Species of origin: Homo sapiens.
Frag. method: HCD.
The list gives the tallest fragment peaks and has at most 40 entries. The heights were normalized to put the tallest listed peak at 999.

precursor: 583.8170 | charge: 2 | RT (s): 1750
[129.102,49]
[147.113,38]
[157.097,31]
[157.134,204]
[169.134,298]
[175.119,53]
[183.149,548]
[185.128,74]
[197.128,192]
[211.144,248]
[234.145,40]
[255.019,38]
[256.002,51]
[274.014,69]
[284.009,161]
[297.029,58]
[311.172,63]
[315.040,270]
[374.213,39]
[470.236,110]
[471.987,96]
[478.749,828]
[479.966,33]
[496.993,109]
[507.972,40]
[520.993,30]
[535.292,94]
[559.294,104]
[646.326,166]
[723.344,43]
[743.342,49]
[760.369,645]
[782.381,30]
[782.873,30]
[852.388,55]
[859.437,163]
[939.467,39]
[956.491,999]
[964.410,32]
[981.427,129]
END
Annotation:
y1 +R 175.119
y3 +AQ 374.213
y5 +GQ 559.294
y6 +S 646.326
y7 +N 760.369
y8 +V 859.437
y9 +P 956.491
y9++ 478.749
y10++ +L 535.292
b2 +PL 211.144
y7-NH3 743.342
y9-NH3 939.467
y9-NH3++ 470.236
a2 183.149
internal PV-CO 169.134
internal PV 197.128
internal PVN 311.172
What it could be:
#1 PLPVNSGQAQR	near certain
Molecular formula: C49H83N17O16; Explained intensity: 73%; Protein: Aurora kinase A (AURKA, O14965); Species: Homo sapiens; Observed mass: 1165.619 Da; Residues whose order the peaks leave open: G7-Q8, A9-Q10